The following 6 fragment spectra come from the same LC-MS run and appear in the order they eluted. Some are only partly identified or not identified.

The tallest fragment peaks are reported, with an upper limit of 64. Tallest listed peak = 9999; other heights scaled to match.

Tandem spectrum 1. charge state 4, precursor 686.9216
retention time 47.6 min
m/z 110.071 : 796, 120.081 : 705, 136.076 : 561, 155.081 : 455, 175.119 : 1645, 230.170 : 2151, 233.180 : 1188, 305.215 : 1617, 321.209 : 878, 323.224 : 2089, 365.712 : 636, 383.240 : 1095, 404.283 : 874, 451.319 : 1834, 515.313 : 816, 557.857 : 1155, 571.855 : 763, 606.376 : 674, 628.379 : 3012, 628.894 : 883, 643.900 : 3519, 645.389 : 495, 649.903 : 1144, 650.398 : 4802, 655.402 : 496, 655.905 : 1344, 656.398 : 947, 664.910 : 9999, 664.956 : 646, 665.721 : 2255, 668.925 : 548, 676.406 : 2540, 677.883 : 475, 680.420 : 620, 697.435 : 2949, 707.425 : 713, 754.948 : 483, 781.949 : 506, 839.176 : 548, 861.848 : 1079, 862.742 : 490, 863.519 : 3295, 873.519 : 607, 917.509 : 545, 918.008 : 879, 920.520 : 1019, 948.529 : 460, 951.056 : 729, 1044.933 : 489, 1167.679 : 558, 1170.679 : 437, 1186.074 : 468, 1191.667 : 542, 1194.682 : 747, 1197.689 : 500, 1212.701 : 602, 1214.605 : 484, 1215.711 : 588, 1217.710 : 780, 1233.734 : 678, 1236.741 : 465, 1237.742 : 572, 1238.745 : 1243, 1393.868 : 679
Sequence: [TMTpro]-VTTTPK[TMTpro]N[Deamidated]GPGPTK[TMTpro]TK[TMTpro]
Certainty: 99%
Peak labels:
ion	m/z
y1	451.319
y7 2+	668.925
y8	1393.868
y8 2+	697.435
y9 2+	754.948
b1	404.283
b3	606.376
b4	707.425
b7 2+	676.406
b10 2+	781.949
tag ion	305.215

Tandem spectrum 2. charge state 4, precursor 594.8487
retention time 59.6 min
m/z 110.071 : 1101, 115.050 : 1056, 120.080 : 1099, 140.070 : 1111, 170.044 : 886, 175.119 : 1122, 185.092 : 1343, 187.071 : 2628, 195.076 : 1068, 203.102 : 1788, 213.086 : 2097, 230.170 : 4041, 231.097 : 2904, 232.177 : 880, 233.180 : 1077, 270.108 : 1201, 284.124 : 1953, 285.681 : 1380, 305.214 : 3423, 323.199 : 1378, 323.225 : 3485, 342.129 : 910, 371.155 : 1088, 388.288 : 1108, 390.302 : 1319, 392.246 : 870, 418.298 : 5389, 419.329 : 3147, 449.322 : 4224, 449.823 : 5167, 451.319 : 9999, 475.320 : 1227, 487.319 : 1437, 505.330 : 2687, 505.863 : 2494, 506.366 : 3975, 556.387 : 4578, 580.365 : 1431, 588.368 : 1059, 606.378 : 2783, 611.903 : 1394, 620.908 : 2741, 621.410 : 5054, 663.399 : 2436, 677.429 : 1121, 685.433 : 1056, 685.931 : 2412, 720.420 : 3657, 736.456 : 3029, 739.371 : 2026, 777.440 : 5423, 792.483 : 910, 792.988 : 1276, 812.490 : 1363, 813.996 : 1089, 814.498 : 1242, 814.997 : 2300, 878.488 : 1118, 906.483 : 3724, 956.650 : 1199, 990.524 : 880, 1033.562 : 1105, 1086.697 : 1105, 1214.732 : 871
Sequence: unknown

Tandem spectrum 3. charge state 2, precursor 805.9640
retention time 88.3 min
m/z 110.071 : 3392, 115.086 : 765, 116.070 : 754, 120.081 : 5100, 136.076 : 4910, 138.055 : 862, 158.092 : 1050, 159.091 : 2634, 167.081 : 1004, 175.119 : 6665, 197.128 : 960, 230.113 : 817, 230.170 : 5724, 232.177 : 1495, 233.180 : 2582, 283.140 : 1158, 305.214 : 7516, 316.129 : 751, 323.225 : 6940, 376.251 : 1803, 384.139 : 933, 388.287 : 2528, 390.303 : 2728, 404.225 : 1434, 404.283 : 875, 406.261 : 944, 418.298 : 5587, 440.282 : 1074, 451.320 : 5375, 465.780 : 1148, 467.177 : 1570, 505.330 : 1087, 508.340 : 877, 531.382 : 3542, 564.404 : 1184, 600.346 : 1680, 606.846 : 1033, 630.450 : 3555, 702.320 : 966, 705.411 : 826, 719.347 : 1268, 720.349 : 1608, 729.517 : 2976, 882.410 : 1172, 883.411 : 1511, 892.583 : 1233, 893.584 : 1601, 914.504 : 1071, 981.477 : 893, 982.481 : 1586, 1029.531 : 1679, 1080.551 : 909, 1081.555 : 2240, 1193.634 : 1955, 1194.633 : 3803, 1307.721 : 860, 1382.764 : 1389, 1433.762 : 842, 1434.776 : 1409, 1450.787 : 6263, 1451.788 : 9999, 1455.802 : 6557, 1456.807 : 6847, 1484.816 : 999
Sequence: [TMTpro]-LLVVYPW[Dioxidation]TQR
Certainty: 90%
Peak labels:
ion	m/z
y1	175.119
y3	404.225
y5	719.347
y6	882.410
y7	981.477
y8	1080.551
y9	1193.634
b1	418.298
b2	531.382
b3	630.450
b4	729.517
b5	892.583
y1-NH3	158.092
y5-NH3	702.320
a1	390.303
immonium Y	136.076
immonium W	159.091
tag ion	305.214

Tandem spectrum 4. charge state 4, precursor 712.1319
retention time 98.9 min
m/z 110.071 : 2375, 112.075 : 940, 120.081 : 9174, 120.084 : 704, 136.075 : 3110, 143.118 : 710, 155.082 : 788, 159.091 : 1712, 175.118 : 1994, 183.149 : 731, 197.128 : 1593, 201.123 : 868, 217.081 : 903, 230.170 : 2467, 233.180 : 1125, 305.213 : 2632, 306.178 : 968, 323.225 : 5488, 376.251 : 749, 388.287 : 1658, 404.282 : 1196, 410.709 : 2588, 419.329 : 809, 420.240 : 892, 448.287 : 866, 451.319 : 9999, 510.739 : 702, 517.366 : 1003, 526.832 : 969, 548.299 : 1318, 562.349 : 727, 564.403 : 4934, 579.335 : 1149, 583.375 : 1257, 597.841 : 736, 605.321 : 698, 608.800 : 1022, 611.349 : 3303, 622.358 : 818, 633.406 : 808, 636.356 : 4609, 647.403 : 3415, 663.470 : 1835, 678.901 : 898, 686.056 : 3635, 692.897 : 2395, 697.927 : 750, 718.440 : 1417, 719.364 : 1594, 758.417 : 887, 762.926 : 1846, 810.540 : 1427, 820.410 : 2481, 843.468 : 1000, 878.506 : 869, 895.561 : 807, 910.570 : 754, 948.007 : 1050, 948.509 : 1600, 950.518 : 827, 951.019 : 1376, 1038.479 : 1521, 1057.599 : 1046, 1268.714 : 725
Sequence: [TMTpro]-VIHLQFN[Deamidated]NIASITDDTFC[Carbamidomethyl]K[TMTpro]
Certainty: 80%
Could also be: [TMTpro]-VIHLQFNN[Deamidated]IASITDDTFC[Carbamidomethyl]K[TMTpro], probability 15%
The site of the modification is ambiguous.
Peak labels (first sequence):
ion	m/z
y1	451.319
y2	611.349
y2 2+	306.178
y3	758.417
b1	404.282
b2	517.366
b5	895.561
b5 2+	448.287
b7 2+	579.335
b8 2+	636.356
b9 2+	692.897
b11-H2O 2+	762.926
immonium H	110.071
immonium F	120.081
tag ion	305.213

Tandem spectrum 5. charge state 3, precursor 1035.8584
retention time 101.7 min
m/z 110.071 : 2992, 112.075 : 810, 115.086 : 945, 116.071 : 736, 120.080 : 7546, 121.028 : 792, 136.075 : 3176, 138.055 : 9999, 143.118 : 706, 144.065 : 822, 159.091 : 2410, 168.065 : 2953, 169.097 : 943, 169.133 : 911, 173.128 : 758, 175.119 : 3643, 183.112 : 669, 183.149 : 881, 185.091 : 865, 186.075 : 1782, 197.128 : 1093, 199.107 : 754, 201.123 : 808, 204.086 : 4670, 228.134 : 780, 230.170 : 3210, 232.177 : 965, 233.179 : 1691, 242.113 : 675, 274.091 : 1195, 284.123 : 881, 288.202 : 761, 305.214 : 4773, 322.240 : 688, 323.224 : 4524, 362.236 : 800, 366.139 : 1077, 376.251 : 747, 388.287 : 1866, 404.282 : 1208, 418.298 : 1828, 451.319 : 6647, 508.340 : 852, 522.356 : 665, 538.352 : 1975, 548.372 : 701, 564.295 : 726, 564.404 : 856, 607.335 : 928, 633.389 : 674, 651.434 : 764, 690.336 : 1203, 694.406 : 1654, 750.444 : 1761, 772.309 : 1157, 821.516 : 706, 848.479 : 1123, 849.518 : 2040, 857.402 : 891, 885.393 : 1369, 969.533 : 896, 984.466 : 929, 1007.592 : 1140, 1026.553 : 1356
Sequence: [TMTpro]-GSDC[Trioxidation]GIVNVNIPTSGAEIGGAFGGEK[TMTpro]
Certainty: 40%
Peak labels:
ion	m/z
y1	451.319
y4	694.406
y7	969.533
y8	1026.553
b1	362.236
b3	564.295
b5	772.309
b6	885.393
b7	984.466
a6	857.402
int(IGG)	228.134
immonium F	120.080
tag ion	305.214

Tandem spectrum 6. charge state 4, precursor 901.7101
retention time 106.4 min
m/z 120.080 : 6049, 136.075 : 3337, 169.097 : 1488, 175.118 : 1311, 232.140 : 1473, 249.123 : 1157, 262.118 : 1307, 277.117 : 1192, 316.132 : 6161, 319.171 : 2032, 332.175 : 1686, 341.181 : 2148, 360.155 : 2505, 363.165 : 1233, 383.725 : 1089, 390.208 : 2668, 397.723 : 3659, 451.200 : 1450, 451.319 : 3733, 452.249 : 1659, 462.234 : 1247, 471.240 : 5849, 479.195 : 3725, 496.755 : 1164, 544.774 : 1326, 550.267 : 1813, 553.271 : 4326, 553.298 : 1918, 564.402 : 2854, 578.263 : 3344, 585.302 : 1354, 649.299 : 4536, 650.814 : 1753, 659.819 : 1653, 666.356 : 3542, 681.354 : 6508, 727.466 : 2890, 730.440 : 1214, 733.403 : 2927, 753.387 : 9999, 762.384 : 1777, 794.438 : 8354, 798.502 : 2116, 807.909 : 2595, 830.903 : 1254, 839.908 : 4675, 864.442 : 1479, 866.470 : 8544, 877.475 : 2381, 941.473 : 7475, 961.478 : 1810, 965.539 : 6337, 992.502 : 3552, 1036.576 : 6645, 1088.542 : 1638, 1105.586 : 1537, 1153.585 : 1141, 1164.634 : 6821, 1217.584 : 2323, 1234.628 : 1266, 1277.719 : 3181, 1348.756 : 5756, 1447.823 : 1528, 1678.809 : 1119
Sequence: [TMTpro]-M[Dioxidation]TQIMFETFNVPAM[Oxidation]YVAIQAVLSLYASGR
Certainty: 45%
Could also be: [TMTpro]-M[Dioxidation]TQIMFETFNVP[Oxidation]AMYVAIQAVLSLYASGR, probability 20%; [TMTpro]-MTQIM[Dioxidation]FETFNVPAM[Oxidation]YVAIQAVLSLYASGR, probability 20%
The site of the modification is ambiguous.
Peak labels (first sequence):
ion	m/z
y1	175.118
y2	232.140
y3	319.171
y4	390.208
y5	553.271
y6	666.356
y7	753.387
y8	866.470
y9	965.539
y10	1036.576
y11	1164.634
y12	1277.719
y13	1348.756
y14	1447.823
b5	941.473
b6	1088.542
b7	1217.584
b11	1678.809
int(PA)	169.097
int(TF)	249.123
int(FN)	262.118
int(FE)	277.117
int(PAM[Oxidation])	316.132
int(TFN)	363.165
int(TFNV)	462.234
int(PAM[Oxidation]Y)	479.195
int(PAM[Oxidation]YV)	578.263
int(PAM[Oxidation]YVA)	649.299
immonium F	120.080
immonium Y	136.075

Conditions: Species sampled: Homo sapiens. The proteins had been digested by trypsin. Spectra from Orbitrap Exploris 480, fragmentation method HCD.